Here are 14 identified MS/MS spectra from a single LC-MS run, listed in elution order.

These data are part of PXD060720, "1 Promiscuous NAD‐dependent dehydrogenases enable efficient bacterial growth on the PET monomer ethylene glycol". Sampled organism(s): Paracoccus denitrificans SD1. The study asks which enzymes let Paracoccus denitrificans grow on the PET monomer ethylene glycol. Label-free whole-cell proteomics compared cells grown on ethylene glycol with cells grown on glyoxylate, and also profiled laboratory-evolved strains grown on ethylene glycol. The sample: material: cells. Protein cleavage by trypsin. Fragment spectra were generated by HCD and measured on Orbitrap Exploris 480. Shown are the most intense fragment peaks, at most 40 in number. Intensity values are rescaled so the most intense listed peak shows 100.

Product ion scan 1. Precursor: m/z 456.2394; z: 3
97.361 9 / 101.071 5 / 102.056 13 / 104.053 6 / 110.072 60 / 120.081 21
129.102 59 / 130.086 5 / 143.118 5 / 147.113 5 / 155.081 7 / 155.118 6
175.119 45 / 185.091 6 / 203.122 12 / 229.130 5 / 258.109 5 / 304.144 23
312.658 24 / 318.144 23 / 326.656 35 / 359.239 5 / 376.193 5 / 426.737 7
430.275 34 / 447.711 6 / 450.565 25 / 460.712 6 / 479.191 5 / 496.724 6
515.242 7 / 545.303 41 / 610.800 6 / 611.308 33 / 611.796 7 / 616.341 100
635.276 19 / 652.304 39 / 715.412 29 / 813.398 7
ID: KQEEHVADALAR
ID confidence: 99%
Molecular formula: C57H95N19O20; Mass error: -2.7 ppm; Bond coverage: 7 of 11; Observed mass: 1365.696 Da
Marked peaks: 175.119 (y1), 359.239 (y3), 430.275 (y4), 545.303 (y5), 616.341 (y6), 715.412 (y7), 426.737 (y8^2), 515.242 (b4), 652.304 (b5), 326.656 (b5^2), 376.193 (b6^2), 229.130 (y2-NH3), 610.800 (y11-H2O^2), 120.081 (b2-H2O^2), 185.091 (b3-NH3^2), 635.276 (b5-NH3), 318.144 (b5-NH3^2), 460.712 (b8-NH3^2), 450.565 (parent-NH3^3), 258.109 (internal-QE), 101.071 (imm. Q), 102.056 (imm. E), 110.072 (imm. H)

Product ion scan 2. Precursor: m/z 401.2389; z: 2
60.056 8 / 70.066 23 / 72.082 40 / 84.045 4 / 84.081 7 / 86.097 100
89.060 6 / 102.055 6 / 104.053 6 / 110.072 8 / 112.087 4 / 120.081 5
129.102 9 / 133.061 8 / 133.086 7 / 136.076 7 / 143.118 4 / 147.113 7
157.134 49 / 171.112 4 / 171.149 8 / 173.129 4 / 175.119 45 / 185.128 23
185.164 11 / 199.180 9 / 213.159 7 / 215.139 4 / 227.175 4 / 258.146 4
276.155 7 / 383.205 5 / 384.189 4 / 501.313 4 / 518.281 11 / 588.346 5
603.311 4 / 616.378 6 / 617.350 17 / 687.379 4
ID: ALVLEEK
ID confidence: 95%
Molecular formula: C36H64N8O12; Mass error: -1.4 ppm; Bond coverage: 4 of 6; Observed mass: 800.463 Da
Marked peaks: 147.113 (y1), 276.155 (y2), 518.281 (y4), 617.350 (y5), 185.128 (b2), 129.102 (y1-H2O), 258.146 (y2-H2O), 157.134 (a2), 185.164 (internal-LV-CO), 213.159 (internal-LV), 72.082 (imm. V), 84.045 (imm. E-H2O), 84.081 (imm. K-NH3), 86.097 (imm. L/I), 102.055 (imm. E)

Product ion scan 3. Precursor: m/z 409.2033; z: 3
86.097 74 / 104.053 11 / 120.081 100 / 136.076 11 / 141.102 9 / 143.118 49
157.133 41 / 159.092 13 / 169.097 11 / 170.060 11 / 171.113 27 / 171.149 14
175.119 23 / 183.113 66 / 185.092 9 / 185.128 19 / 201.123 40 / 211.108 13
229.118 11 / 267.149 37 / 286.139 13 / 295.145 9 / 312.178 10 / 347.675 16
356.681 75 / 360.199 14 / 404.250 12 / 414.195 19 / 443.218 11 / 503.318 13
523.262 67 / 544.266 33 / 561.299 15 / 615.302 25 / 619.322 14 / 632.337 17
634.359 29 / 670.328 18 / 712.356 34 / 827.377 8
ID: EVGLDPATMHR
ID confidence: 99%
Molecular formula: C51H84N16O17S; Mass error: -3.3 ppm; Bond coverage: 9 of 10; Observed mass: 1224.588 Da
Marked peaks: 175.119 (y1), 312.178 (y2), 443.218 (y3), 544.266 (y4), 615.302 (y5), 712.356 (y6), 356.681 (y6^2), 827.377 (y7), 414.195 (y7^2), 229.118 (b2), 286.139 (b3), 347.675 (y6-H2O^2), 211.108 (b2-H2O), 201.123 (a2), 141.102 (internal-PA-CO), 143.118 (internal-GL-CO), 169.097 (internal-PA), 171.113 (internal-GL), 86.097 (imm. L/I), 104.053 (imm. M)

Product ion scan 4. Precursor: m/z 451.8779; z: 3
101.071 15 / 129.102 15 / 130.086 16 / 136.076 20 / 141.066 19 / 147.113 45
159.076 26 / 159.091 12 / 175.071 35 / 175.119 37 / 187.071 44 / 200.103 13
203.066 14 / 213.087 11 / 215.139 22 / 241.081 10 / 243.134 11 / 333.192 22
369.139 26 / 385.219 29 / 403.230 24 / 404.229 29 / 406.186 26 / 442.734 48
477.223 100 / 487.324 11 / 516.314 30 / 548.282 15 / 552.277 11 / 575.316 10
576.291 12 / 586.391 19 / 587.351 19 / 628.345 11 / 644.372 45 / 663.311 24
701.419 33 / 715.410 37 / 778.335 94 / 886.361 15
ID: RIDYDDVAQCR
ID confidence: 90%
Observed mass: 1352.612 Da
Marked peaks: 175.119 (y1), 406.186 (y3), 477.223 (y4), 576.291 (y5), 385.219 (b3), 548.282 (b4), 663.311 (b5), 778.335 (b6), 101.071 (imm. Q), 136.076 (imm. Y)

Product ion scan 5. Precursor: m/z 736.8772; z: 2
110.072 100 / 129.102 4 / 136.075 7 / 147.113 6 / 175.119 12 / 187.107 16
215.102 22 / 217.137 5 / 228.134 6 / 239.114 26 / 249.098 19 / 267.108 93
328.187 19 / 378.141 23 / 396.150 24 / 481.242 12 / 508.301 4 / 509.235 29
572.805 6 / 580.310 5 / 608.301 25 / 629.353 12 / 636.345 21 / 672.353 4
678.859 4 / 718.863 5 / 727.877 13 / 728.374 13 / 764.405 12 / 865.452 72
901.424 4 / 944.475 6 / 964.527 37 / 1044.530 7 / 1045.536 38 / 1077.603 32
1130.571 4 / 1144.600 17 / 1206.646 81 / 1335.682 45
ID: HEELVTQGGLYAR
ID confidence: 99%
Molecular formula: C64H101N19O21; Mass error: -1.4 ppm; Bond coverage: 8 of 12; Observed mass: 1471.740 Da
Marked peaks: 175.119 (y1), 636.345 (y6), 764.405 (y7), 865.452 (y8), 964.527 (y9), 1077.603 (y10), 1206.646 (y11), 1335.682 (y12), 267.108 (b2), 396.150 (b3), 509.235 (b4), 608.301 (b5), 249.098 (b2-H2O), 378.141 (b3-H2O), 239.114 (a2), 481.242 (a4), 580.310 (a5), 727.877 (parent-H2O^2), 228.134 (internal-GGL), 110.072 (imm. H), 136.075 (imm. Y), 728.374 (parent-H2O^2+i)

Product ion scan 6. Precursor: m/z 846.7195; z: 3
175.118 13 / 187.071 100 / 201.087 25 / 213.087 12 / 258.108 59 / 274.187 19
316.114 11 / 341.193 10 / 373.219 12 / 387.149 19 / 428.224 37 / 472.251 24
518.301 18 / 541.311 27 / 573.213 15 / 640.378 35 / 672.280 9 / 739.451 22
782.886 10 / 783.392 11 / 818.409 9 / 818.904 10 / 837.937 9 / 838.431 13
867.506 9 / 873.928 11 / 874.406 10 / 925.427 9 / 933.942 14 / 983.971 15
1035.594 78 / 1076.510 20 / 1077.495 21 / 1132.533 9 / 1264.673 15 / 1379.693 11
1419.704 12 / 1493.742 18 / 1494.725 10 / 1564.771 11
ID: DAAEGEVCQAANDNDPAQVVISGHK
ID confidence: 90%
Observed mass: 2537.137 Da
Marked peaks: 341.193 (y3), 428.224 (y4), 541.311 (y5), 640.378 (y6), 739.451 (y7), 867.506 (y8), 1035.594 (y10), 518.301 (y10^2), 1264.673 (y12), 1379.693 (y13), 1493.742 (y14), 1564.771 (y15), 782.886 (y15^2), 818.409 (y16^2), 933.942 (y18^2), 1076.510 (y21^2), 187.071 (b2), 258.108 (b3), 387.149 (b4), 573.213 (b6), 672.280 (b7), 873.928 (y17-NH3^2), 925.427 (y18-NH3^2), 201.087 (internal-AE), 213.087 (internal-DP), 316.114 (internal-EGE), 783.392 (y15^2+i), 818.904 (y16^2+i)

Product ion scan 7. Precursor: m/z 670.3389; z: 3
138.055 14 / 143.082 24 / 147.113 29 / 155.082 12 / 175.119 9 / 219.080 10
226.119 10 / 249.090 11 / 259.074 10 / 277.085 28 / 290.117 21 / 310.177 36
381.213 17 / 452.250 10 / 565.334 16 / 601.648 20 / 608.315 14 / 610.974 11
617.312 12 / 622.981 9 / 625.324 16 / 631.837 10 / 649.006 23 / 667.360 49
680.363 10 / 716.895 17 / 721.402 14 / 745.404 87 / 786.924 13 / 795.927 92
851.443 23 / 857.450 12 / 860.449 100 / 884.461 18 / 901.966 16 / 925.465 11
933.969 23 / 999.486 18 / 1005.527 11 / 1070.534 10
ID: AAM[Oxidation]ETGVATRPLDDIAAYK
ID confidence: 99%
Molecular formula: C86H141N23O30S; Mass error: +0.7 ppm; Bond coverage: 14 of 18; Observed mass: 2007.995 Da
Marked peaks: 147.113 (y1), 310.177 (y2), 381.213 (y3), 452.250 (y4), 565.334 (y5), 680.363 (y6), 1005.527 (y9), 631.837 (y11^2), 667.360 (y12^2), 716.895 (y13^2), 745.404 (y14^2), 795.927 (y15^2), 860.449 (y16^2), 933.969 (y17^2), 622.981 (y17^3), 143.082 (b2), 290.117 (b3), 786.924 (y15-H2O^2), 851.443 (y16-H2O^2), 901.966 (y17-CH4SO^2), 226.119 (b3-CH4SO), 649.006 (parent-CH4SO^3), 219.080 (internal-AM[Oxidation]), 249.090 (internal-M[Oxidation]E-CO), 259.074 (internal-M[Oxidation]E-H2O), 277.085 (internal-M[Oxidation]E)

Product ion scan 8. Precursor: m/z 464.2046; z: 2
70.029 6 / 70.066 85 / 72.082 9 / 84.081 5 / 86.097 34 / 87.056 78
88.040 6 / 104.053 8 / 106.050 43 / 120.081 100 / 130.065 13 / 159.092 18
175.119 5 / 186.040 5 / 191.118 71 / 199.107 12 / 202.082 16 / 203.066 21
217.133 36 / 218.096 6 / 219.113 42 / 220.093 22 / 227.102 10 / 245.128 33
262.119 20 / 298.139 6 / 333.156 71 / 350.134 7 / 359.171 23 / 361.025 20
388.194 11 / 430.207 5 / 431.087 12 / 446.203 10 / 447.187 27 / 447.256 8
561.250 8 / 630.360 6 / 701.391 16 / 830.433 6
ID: AFNMPFNS
ID confidence: 99%
Molecular formula: C42H58N10O12S; Mass error: -1.1 ppm; Bond coverage: 5 of 7; Observed mass: 926.395 Da
Marked peaks: 106.050 (y1), 220.093 (y2), 219.113 (b2), 333.156 (b3), 561.250 (b5), 88.040 (y1-H2O), 202.082 (y2-H2O), 203.066 (y2-NH3), 350.134 (y3-NH3), 446.203 (y4-H2O), 447.187 (y4-NH3), 191.118 (a2), 217.133 (internal-PF-CO), 245.128 (internal-PF), 262.119 (internal-FN), 359.171 (internal-PFN), 70.066 (imm. P), 87.056 (imm. N), 104.053 (imm. M), 120.081 (imm. F)

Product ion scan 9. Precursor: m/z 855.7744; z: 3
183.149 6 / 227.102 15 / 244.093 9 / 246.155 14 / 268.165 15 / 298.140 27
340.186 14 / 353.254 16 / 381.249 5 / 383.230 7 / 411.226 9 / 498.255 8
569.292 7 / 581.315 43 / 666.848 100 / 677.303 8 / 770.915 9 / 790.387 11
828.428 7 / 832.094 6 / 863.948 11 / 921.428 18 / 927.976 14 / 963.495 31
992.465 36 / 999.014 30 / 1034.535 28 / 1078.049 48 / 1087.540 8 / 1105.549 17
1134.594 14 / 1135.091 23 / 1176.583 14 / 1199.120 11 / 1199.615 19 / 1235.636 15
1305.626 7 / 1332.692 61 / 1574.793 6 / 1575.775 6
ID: APELSAAAQADLLAVYERDPATHR
ID confidence: 90%
Molecular formula: C111H177N33O37; Mass error: +1.2 ppm; Bond coverage: 12 of 23; Observed mass: 2564.301 Da
Marked peaks: 581.315 (y5), 770.915 (y13^2), 828.428 (y14^2), 863.948 (y15^2), 927.976 (y16^2), 963.495 (y17^2), 999.014 (y18^2), 1034.535 (y19^2), 1078.049 (y20^2), 1134.594 (y21^2), 1199.120 (y22^2), 832.094 (y23^3), 298.140 (b3), 411.226 (b4), 498.255 (b5), 569.292 (b6), 383.230 (a4), 340.186 (internal-PEL), 1135.091 (y21^2+i), 1199.615 (y22^2+i)
Probable co-eluting peptide: ENYEAIAMLQEMNR, 2+, precursor 856.39. Ions: 244.093 (b2), 677.303 (y5), 790.387 (y6), 921.428 (y7), 992.465 (y8), 1105.549 (y9), 1176.583 (y10), 1305.626 (y11)

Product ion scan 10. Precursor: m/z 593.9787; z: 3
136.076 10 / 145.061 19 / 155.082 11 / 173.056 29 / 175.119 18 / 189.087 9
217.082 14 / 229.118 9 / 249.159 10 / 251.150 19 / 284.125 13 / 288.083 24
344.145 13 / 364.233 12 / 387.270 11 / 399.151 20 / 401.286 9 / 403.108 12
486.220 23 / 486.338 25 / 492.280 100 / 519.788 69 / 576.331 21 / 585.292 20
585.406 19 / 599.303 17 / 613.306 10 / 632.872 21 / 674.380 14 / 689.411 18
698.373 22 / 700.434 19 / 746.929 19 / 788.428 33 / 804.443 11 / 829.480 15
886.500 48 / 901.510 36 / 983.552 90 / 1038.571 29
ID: DGDDLLIHLNSGEIIR
ID confidence: 99%
Molecular formula: C76H126N22O27; Mass error: -1.1 ppm; Bond coverage: 11 of 15; Observed mass: 1778.914 Da
Marked peaks: 175.119 (y1), 401.286 (y3), 674.380 (y6), 788.428 (y7), 901.510 (y8), 1038.571 (y9), 519.788 (y9^2), 576.331 (y10^2), 632.872 (y11^2), 689.411 (y12^2), 746.929 (y13^2), 804.443 (y14^2), 173.056 (b2), 288.083 (b3), 403.108 (b4), 145.061 (a2), 229.118 (internal-DL), 251.150 (internal-IH), 344.145 (internal-DDL), 364.233 (internal-LIH)
Probable co-eluting peptide: VAAEDVLVPGEDVVIVR, 3+, precursor 594.00. Ions: 387.270 (y3), 486.220 (b5), 486.338 (y4), 585.292 (b6), 585.406 (y5), 698.373 (b7), 700.434 (y6), 829.480 (y7), 886.500 (y8), 983.552 (y9)

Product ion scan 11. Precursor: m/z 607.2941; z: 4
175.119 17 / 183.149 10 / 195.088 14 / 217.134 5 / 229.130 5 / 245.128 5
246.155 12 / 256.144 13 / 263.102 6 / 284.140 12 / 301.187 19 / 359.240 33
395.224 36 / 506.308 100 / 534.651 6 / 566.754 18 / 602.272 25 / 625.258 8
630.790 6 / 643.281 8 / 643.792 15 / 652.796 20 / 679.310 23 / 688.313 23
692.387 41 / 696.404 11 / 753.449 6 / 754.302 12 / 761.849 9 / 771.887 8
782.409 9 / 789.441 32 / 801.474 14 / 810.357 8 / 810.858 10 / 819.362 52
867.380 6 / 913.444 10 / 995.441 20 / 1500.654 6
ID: HGLSDDEIQHATAFDPWFLAR
ID confidence: 99%
Molecular formula: C110H156N30O33; Mass error: +0.9 ppm; Bond coverage: 16 of 20; Observed mass: 2425.147 Da
Marked peaks: 175.119 (y1), 246.155 (y2), 359.240 (y3), 506.308 (y4), 692.387 (y5), 789.441 (y6), 395.224 (y6^2), 195.088 (b2), 625.258 (b6), 754.302 (b7), 867.380 (b8), 995.441 (b9), 566.754 (b10^2), 602.272 (b11^2), 652.796 (b12^2), 688.313 (b13^2), 761.849 (b14^2), 819.362 (b15^2), 229.130 (y2-NH3), 643.792 (b12-H2O^2), 679.310 (b13-H2O^2), 810.357 (b15-H2O^2), 256.144 (internal-PW-CO), 263.102 (internal-FD), 284.140 (internal-PW), 810.858 (b15-H2O^2+i)

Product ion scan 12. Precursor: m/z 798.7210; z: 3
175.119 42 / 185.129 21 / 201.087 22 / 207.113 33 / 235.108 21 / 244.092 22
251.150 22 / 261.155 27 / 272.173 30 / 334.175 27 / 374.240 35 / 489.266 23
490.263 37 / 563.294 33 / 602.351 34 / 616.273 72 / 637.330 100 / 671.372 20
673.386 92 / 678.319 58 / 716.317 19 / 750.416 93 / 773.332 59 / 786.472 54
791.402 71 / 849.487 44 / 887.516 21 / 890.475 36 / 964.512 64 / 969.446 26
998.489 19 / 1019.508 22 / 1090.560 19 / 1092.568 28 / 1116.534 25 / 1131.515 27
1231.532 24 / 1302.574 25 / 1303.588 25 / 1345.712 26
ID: FSFTVHGPEEFDNTLALDLGGK
ID confidence: 90%
Molecular formula: C109H160N26O35; Mass error: -5.3 ppm; Bond coverage: 9 of 21; Observed mass: 2393.141 Da
Marked peaks: 261.155 (y3), 374.240 (y4), 489.266 (y5), 602.351 (y6), 673.386 (y7), 786.472 (y8), 887.516 (y9), 235.108 (b2), 1131.515 (b10), 998.489 (y19-NH3^2), 207.113 (a2)
Probable co-eluting peptide: PGVTFHDGSAFDAQDVIFSLDR, 3+, precursor 798.72. Ions: 175.119 (y1), 490.263 (y4), 637.330 (y5), 750.416 (y6), 849.487 (y7), 964.512 (y8), 969.446 (b10), 1092.568 (y9), 1231.532 (b12), 1302.574 (b13)

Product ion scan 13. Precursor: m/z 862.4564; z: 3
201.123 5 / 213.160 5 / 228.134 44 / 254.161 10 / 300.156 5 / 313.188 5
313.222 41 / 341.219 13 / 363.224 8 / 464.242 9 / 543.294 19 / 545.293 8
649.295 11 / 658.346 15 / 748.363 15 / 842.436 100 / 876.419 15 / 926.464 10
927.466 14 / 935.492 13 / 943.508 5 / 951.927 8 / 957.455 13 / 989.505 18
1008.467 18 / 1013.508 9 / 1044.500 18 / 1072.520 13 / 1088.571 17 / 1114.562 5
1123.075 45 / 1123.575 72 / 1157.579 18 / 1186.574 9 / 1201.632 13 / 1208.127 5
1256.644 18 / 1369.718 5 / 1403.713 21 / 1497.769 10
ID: GIGIPDLADHVQIVLSDPSPLSEGR
ID confidence: 99%
Molecular formula: C113H185N31O38; Mass error: -0.9 ppm; Bond coverage: 12 of 24; Observed mass: 2584.347 Da
Marked peaks: 658.346 (y6), 842.436 (y8), 957.455 (y9), 1044.500 (y10), 1157.579 (y11), 1256.644 (y12), 1369.718 (y13), 1123.075 (y21^2), 1208.127 (y23^2), 228.134 (b3), 341.219 (b4), 989.505 (b10), 1088.571 (b11), 543.294 (y5-H2O), 1114.562 (y21-NH3^2), 313.222 (a4), 201.123 (internal-LS), 213.160 (internal-IV), 300.156 (internal-DLA), 649.295 (internal-PDLADH), 1123.575 (y21^2+i)

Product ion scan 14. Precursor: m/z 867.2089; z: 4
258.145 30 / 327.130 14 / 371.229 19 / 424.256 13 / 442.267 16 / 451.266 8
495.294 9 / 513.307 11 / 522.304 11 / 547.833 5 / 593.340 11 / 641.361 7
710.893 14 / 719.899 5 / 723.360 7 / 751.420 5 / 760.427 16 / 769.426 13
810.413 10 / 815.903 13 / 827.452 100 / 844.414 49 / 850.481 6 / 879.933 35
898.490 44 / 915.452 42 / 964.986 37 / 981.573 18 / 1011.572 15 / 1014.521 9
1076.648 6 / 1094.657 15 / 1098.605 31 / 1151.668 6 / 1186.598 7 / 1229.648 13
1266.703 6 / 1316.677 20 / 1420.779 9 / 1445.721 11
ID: SVALAAQQVLLGDATVVAAGGQESMSLAPHAAYIR
ID confidence: 99%
Molecular formula: C151H249N43O48S; Mass error: -0.6 ppm; Bond coverage: 26 of 34; Observed mass: 3464.806 Da
Marked peaks: 451.266 (y3), 522.304 (y4), 593.340 (y5), 827.452 (y7), 898.490 (y8), 1011.572 (y9), 1098.605 (y10), 1229.648 (y11), 1316.677 (y12), 1445.721 (y13), 723.360 (y13^2), 815.903 (y15^2), 844.414 (y16^2), 879.933 (y17^2), 915.452 (y18^2), 964.986 (y19^2), 1014.521 (y20^2), 258.145 (b3), 371.229 (b4), 442.267 (b5), 513.307 (b6), 641.361 (b7), 769.426 (b8), 981.573 (b10), 1094.657 (b11), 1151.668 (b12), 1266.703 (b13), 424.256 (b5-H2O), 495.294 (b6-H2O), 850.481 (b9-H2O), 1076.648 (b11-H2O), 1420.779 (b15-H2O)